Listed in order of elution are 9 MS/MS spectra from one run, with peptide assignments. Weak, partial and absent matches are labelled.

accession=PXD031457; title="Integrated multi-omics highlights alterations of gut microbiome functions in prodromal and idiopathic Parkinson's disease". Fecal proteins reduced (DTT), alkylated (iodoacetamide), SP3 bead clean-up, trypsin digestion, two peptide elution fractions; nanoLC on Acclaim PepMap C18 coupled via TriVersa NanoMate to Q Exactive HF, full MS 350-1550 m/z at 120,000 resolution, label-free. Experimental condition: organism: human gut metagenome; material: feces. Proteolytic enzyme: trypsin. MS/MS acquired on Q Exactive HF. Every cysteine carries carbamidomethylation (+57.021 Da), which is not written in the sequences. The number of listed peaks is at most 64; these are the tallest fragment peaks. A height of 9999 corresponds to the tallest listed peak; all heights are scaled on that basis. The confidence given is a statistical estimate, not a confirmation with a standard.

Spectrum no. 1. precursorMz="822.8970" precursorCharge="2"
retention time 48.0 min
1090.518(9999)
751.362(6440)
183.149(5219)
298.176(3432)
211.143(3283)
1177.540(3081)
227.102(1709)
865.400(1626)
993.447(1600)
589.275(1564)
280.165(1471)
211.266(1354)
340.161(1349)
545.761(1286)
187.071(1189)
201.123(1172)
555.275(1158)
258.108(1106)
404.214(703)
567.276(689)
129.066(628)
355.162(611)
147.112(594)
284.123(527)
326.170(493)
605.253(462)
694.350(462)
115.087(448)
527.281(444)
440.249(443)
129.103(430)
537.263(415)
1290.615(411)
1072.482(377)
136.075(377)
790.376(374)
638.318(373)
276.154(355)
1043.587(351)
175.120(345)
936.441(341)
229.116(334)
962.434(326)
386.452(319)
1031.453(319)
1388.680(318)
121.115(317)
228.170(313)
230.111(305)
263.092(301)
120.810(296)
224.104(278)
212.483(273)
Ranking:
1. AGEPLSPGANPSYGAEK, probability 99%
PTMs: none
Elemental formula: C71H109N19O26
Error: +0.2 ppm
Explained intensity: 87%
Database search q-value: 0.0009
Ions assigned:
m/z 147.112: y1
m/z 276.154: y2
m/z 404.214: y4
m/z 567.276: y5
m/z 751.362: y7
m/z 865.400: y8
m/z 936.441: y9
m/z 993.447: y10
m/z 1090.518: y11
m/z 545.761: y11^2
m/z 1177.540: y12
m/z 589.275: y12^2
m/z 1290.615: y13
m/z 694.350: y14^2
m/z 129.066: b2
m/z 258.108: b3
m/z 355.162: b4
m/z 555.275: b6
m/z 129.103: y1-18
m/z 537.263: b6-18
m/z 230.111: a3
m/z 527.281: a6
m/z 183.149: int PL-28
m/z 187.071: int GE
m/z 201.123: int LS
m/z 211.143: int PL
m/z 227.102: int EP
m/z 280.165: int PLS-18
m/z 284.123: int GEP
m/z 298.176: int PLS
m/z 340.161: int PGAN
m/z 605.253: int PSYGAE
m/z 136.075: Imm-Y

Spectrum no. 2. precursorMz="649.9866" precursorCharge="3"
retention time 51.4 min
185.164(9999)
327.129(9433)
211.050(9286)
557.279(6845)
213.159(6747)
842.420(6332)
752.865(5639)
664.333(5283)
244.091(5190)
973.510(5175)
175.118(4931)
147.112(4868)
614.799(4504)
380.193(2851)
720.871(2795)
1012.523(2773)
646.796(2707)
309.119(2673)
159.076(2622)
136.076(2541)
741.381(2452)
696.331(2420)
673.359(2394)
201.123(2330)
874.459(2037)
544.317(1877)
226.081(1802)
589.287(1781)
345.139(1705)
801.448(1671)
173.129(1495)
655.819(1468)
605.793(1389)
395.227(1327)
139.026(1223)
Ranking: not identified

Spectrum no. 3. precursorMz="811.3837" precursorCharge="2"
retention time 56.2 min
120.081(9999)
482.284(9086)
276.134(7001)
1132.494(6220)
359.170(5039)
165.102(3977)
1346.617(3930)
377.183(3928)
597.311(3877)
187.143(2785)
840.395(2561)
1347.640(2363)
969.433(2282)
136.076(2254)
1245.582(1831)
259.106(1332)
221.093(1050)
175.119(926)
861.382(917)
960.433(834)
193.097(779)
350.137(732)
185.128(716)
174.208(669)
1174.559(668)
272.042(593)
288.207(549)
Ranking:
1. FQTLYENEN[+0.9840]GHIR, probability 99%
PTMs: deamidation on N9
Elemental formula: C71H104N20O24
Error: -0.2 ppm
Explained intensity: 79%
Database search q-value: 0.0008
Ions assigned:
m/z 175.119: y1
m/z 288.207: y2
m/z 482.284: y4
m/z 597.311: y5
m/z 840.395: y7
m/z 969.433: y8
m/z 1132.494: y9
m/z 1245.582: y10
m/z 1346.617: y11
m/z 276.134: b2
m/z 377.183: b3
m/z 259.106: b2-17
m/z 359.170: b3-18
m/z 120.081: Imm-F
m/z 136.076: Imm-Y

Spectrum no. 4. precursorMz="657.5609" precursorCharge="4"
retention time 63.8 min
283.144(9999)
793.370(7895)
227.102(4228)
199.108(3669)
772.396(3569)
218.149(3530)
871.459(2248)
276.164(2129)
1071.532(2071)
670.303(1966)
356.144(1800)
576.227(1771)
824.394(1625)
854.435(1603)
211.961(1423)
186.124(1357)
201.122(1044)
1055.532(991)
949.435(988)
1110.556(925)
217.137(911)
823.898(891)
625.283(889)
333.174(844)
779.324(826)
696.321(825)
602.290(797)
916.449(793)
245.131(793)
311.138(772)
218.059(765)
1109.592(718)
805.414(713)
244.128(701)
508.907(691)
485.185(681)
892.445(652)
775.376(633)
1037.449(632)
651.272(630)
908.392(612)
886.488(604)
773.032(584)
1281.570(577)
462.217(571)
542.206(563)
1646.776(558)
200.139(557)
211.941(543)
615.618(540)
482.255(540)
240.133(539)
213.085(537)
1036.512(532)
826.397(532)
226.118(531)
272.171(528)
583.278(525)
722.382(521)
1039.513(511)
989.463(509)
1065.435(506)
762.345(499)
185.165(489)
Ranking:
1. FYPEEEGKPVGIDKEDPAYEDAK isolated at M+1, probability 99%
PTMs: none
Elemental formula: C118H172N26O42
Explained intensity: 49%
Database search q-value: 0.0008
Ions assigned:
m/z 218.149: y2
m/z 333.174: y3
m/z 462.217: y4
m/z 625.283: y5
m/z 696.321: y6
m/z 793.370: y7
m/z 908.392: y8
m/z 1037.449: y9
m/z 583.278: y10^2
m/z 775.376: y14^2
m/z 1646.776: y15
m/z 823.898: y15^2
m/z 916.449: y17^2
m/z 311.138: b2
m/z 200.139: y2-18
m/z 201.122: y2-17
m/z 1036.512: y19-18^2
m/z 283.144: a2
m/z 356.144: int PEE
m/z 485.185: int PEEE
m/z 542.206: int PEEEG
m/z 576.227: int PAYED
m/z 670.303: int PEEEGK
m/z 824.394: y15^2 13C

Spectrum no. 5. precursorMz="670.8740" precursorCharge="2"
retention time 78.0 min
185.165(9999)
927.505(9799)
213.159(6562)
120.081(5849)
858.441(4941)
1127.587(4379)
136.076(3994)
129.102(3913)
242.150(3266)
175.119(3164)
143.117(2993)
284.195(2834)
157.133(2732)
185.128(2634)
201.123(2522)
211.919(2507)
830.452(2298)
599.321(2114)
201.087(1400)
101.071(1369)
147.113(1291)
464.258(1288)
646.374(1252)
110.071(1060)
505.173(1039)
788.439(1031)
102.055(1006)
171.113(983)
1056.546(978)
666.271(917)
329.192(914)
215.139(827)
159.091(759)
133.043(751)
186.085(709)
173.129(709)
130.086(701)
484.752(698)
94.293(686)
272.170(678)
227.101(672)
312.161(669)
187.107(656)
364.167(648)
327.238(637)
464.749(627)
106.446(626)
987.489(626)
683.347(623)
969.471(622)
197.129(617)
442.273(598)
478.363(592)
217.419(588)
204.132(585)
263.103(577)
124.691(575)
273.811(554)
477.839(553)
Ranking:
1. VIAEPSGMLIGPR isolated at M+1, probability 99%
PTMs: none
Elemental formula: C59H102N16O17S
Explained intensity: 53%
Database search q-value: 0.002
Ions assigned:
m/z 175.119: y1
m/z 272.170: y2
m/z 329.192: y3
m/z 442.273: y4
m/z 830.452: y8
m/z 927.505: y9
m/z 464.258: y9^2
m/z 1056.546: y10
m/z 1127.587: y11
m/z 213.159: b2
m/z 284.195: b3
m/z 185.165: a2
m/z 143.117: int IG-28
m/z 157.133: int IA-28
m/z 171.113: int IG
m/z 185.128: int IA
m/z 201.087: int AE
m/z 227.101: int EP
m/z 599.321: int PSGMLI
m/z 102.055: Imm-E

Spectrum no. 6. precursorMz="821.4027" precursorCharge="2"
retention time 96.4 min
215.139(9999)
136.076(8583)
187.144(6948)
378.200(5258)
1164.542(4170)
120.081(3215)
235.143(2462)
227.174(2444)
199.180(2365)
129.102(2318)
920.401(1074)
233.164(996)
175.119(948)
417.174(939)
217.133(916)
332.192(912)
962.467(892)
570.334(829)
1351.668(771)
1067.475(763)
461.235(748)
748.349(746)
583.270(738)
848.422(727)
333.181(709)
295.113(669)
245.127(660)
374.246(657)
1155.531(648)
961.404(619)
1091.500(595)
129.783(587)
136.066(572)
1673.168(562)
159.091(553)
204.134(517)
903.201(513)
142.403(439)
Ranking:
1. TIYVPFGDTWEQGK isolated at M+1, probability 99%
PTMs: none
Elemental formula: C77H109N17O23
Explained intensity: 70%
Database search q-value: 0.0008
Ions assigned:
m/z 204.134: y2
m/z 332.192: y3
m/z 461.235: y4
m/z 920.401: y8
m/z 1067.475: y9
m/z 1164.542: y10
m/z 215.139: b2
m/z 378.200: b3
m/z 129.102: y1-18
m/z 187.144: a2
m/z 217.133: int PF-28
m/z 245.127: int PF
m/z 417.174: int TWE
m/z 120.081: Imm-F
m/z 136.076: Imm-Y
m/z 159.091: Imm-W

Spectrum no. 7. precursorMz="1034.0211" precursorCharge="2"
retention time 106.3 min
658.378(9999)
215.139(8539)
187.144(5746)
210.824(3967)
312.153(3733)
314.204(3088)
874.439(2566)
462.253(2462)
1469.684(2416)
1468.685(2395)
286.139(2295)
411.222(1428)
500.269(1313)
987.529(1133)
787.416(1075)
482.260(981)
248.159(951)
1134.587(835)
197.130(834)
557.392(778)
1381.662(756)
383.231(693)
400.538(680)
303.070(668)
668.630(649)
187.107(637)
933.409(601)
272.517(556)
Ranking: unknown

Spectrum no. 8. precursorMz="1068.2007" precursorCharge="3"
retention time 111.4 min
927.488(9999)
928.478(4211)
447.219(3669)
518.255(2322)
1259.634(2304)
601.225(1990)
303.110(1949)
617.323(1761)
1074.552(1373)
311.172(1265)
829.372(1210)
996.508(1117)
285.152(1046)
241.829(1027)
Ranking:
1. LLTSLEAGTGAPDICDVEVGQFPNVVAGQDK isolated at M+2, probability 60%
2. something unlisted, probability 40%
Ions assigned:
m/z 447.219: y4
m/z 518.255: y5
m/z 617.323: y6
m/z 927.488: y9
m/z 1074.552: y10
m/z 1259.634: y12
m/z 285.152: int VGQ
m/z 311.172: int PNV
m/z 601.225: int PDICD

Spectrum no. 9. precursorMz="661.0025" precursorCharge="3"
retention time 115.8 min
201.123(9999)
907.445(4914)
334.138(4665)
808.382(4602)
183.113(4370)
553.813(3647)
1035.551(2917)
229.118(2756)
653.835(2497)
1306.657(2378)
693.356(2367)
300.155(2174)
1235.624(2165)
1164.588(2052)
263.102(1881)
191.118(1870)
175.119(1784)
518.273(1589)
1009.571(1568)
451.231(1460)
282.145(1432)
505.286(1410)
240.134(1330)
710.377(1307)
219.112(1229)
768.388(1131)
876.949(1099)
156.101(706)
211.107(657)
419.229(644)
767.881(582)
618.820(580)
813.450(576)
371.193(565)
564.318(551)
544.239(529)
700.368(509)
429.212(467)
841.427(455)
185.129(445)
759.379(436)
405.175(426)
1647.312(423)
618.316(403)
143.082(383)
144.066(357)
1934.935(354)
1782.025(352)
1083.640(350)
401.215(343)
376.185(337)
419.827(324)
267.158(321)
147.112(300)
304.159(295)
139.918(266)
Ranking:
1. EVAFDIAAEKVDE[+14.0157]VFER, probability 55%
2. something unlisted, probability 45%
Ions assigned:
m/z 175.119: y1
m/z 304.159: y2
m/z 451.231: y3
m/z 693.356: y5
m/z 808.382: y6
m/z 907.445: y7
m/z 1035.551: y8
m/z 518.273: y8^2
m/z 1164.588: y9
m/z 1235.624: y10
m/z 618.316: y10^2
m/z 1306.657: y11
m/z 653.835: y11^2
m/z 710.377: y12^2
m/z 841.427: y14^2
m/z 876.949: y15^2
m/z 229.118: b2
m/z 300.155: b3
m/z 759.379: y13-17^2
m/z 211.107: b2-18
m/z 282.145: b3-18
m/z 429.212: b4-18
m/z 544.239: b5-18
m/z 201.123: a2
m/z 143.082: int AA
m/z 185.129: int IA
m/z 191.118: int AF-28
m/z 219.112: int AF
m/z 263.102: int FD
m/z 334.138: int AFD
m/z 371.193: int DIAA
m/z 376.185: int FDI
m/z 618.820: y10^2 13C